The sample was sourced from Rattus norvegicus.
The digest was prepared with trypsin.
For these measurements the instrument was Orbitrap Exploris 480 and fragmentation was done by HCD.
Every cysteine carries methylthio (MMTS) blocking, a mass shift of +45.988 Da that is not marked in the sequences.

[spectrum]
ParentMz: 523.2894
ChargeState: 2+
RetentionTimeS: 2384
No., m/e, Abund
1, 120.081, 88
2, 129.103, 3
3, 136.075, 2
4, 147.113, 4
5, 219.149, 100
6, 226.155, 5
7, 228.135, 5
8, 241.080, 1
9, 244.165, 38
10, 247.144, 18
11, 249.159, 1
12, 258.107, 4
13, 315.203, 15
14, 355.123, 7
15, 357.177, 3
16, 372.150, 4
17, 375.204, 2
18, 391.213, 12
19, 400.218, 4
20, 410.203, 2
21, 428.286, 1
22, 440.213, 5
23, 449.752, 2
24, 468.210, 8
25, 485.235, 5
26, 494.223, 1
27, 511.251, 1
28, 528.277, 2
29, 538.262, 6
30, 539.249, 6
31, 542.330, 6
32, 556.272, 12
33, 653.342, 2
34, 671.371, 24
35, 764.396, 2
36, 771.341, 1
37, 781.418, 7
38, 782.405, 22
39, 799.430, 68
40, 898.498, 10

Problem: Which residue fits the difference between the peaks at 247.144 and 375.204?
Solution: Between the peaks lies a gap of 128.060, matching glutamine (Q), for which the residue mass is 128.059.

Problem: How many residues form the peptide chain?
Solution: It contains 9 residues.

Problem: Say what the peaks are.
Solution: {"imm. F": 120.081, "y1-18": 129.103, "y1": 147.113, "a2": 219.149, "y2-18": 226.155, "internal VQ": 228.135, "y2": 244.165, "b2": 247.144, "internal QE": 258.107, "y3": 315.203, "internal VQE": 357.177, "internal QEN": 372.150, "b3": 375.204, "y7-18^2": 391.213, "y7^2": 400.218, "y4": 428.286, "y8^2": 449.752, "internal QENL": 485.235, "y5": 542.330, "y6": 671.371, "y7-18": 781.418, "y7-17": 782.405, "y7": 799.430, "y8": 898.498}

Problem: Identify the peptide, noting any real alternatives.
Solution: FVQENLAPK (high)